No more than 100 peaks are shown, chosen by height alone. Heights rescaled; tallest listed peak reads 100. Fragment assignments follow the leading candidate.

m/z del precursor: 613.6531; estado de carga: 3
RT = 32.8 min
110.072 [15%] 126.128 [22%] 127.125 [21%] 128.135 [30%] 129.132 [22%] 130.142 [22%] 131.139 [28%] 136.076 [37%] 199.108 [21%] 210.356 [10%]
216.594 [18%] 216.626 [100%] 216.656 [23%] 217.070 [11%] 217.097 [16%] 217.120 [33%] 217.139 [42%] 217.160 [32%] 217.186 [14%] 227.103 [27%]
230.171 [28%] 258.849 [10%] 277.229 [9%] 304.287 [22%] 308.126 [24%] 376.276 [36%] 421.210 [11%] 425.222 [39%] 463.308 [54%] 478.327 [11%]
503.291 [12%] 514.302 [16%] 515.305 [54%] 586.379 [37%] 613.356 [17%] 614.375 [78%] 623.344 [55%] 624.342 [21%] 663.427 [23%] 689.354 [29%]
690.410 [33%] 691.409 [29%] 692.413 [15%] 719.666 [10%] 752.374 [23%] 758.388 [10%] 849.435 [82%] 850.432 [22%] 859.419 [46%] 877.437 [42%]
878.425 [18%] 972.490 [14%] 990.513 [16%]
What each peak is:
ion	m/z
y1 +K(+229.16)	376.276
y2 +S	463.308
y3 +C(+57.02)	623.344
y4 +E	752.374
y5 +P	849.435
y5(2+)	425.222
b2 +(+229.16)-C(+57.02)L	503.291
b4 +AD	689.354
b6 +ST	877.437
b7 +L	990.513
b5-H2O	758.388
b6-H2O	859.419
b7-H2O	972.490
tag ion	230.171
reporter	126.128
reporter	127.125
reporter	128.135
reporter	129.132
reporter	130.142
reporter	131.139
y3+i	624.342
y5+i	850.432
Interpretation: (+229.16)-C(+57.02)LADSTLPEC(+57.02)SK(+229.16)
How sure: high
Chemical formula: C71[13C]8H133N17[15N]2O26S2; Calculated monoisotopic mass: 1837.9320 Da; Explained intensity: 45%; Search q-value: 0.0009; Protein match: Afamin (Afm, P36953); Measured neutral mass: 1837.937 Da; Order not fixed by the main ion series: C1-L2, A3-D4, S5-T6

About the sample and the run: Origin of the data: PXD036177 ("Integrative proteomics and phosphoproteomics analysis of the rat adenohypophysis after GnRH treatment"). Material from Rattus norvegicus was analysed. Experimental condition: material: adenohypophysis; multiplexed conditions: negative control and GnRH (gonadorelin) treated. Enzyme: trypsin. The spectra come from Q Exactive HF, and fragmentation was by HCD.